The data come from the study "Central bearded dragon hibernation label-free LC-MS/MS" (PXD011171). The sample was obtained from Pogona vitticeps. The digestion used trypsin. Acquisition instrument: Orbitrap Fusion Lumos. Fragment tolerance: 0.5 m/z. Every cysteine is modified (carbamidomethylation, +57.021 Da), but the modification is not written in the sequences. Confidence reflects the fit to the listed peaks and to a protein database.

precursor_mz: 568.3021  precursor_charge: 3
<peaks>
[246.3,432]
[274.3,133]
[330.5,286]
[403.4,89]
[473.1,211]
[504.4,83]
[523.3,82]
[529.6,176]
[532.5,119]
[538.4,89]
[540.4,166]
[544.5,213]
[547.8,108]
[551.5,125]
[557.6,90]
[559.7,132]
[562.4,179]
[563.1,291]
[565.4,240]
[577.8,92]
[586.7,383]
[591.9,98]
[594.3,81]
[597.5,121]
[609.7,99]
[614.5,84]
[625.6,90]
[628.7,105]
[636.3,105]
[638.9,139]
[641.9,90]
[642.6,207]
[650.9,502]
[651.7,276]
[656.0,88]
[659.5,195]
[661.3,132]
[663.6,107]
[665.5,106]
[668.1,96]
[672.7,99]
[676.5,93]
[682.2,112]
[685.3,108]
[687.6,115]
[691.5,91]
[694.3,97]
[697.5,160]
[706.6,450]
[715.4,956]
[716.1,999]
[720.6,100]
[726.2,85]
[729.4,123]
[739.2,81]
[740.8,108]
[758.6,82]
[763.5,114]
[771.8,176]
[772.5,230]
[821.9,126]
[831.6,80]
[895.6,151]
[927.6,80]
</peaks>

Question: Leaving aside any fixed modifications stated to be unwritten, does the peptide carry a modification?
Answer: Nope.

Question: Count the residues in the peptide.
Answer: 14 residues.

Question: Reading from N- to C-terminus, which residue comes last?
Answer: Arginine, written R.

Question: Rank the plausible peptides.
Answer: CLEENLGIDKRVTR [near certain]

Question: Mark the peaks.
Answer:
a2: 246.3
y8++: 473.1
y9++: 529.6
y10++ or b10++: 586.7
y11++: 650.9
y5: 659.5
y12-H2O++: 706.6
y12++: 715.4
y13++: 771.8

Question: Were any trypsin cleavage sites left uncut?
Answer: 2, located after K10 and R11.

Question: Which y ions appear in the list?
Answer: y5, y8, y9, y11, y12 and y13.

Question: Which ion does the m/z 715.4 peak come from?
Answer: The peak at m/z 715.4 comes from y12++, that is, the last 12 residues (EENLGIDKRVTR), charge 2+.